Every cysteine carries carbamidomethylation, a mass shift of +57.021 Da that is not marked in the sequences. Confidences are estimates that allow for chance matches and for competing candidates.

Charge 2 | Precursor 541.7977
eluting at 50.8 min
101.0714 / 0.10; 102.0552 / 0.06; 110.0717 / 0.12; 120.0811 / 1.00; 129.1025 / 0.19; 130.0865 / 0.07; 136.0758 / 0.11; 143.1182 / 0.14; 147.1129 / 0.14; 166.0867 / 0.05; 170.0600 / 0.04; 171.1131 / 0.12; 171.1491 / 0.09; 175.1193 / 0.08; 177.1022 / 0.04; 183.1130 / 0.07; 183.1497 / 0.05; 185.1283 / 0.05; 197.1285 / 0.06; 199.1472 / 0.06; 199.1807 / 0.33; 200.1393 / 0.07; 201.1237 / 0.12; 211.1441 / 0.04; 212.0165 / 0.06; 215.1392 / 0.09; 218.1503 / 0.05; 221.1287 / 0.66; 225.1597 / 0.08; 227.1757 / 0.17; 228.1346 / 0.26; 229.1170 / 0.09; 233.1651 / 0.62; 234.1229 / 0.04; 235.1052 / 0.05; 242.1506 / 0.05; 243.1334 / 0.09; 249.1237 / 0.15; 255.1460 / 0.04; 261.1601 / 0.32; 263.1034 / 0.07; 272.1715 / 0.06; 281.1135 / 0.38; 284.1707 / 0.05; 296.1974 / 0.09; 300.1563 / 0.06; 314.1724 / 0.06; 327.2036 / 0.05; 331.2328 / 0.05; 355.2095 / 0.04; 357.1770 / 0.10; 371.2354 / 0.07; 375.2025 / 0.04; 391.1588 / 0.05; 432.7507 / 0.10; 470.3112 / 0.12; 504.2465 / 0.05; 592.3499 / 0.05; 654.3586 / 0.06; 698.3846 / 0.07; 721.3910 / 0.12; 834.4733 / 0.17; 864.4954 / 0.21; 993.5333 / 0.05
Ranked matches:
1. TFIENFLAK 90%
Modifications: none
Chemical formula: C52H79N11O14
Theoretical neutral mass: 1081.5808 Da
Precursor error: +0.0 ppm
Intensity explained: 38%
Bonds covered: 6 of 8
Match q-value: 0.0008
Organism: Saccharomyces cerevisiae
Ion assignments: Imm-E at 102.0552 | Imm-F at 120.0811 | y1-H2O at 129.1025 | y1-NH3 at 130.0865 | y1 at 147.1129 | y2-H2O at 200.1393 | y2-NH3 at 201.1237 | y2 at 218.1503 | a2 at 221.1287 | b2 at 249.1237 | y3 at 331.2328 | int(IEN) at 357.1770 | int(NFL) at 375.2025 | int(ENF) at 391.1588 | int(FIEN) at 504.2465 | y5 at 592.3499 | y6 at 721.3910 | y7 at 834.4733

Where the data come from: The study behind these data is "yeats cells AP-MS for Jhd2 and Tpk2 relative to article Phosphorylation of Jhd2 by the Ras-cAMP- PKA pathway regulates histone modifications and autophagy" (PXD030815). The biological material was derived from Saccharomyces cerevisiae. Recorded for this sample: material: affinity-purified protein complexes from cell lysate; medium: YPD rich medium; time: grown to OD600 1.0; extract: anti-FLAG or IgG bead affinity purification, on-bead trypsin digest. Digestion protease: trypsin. Fragment spectra were generated by HCD and measured on Q Exactive HF.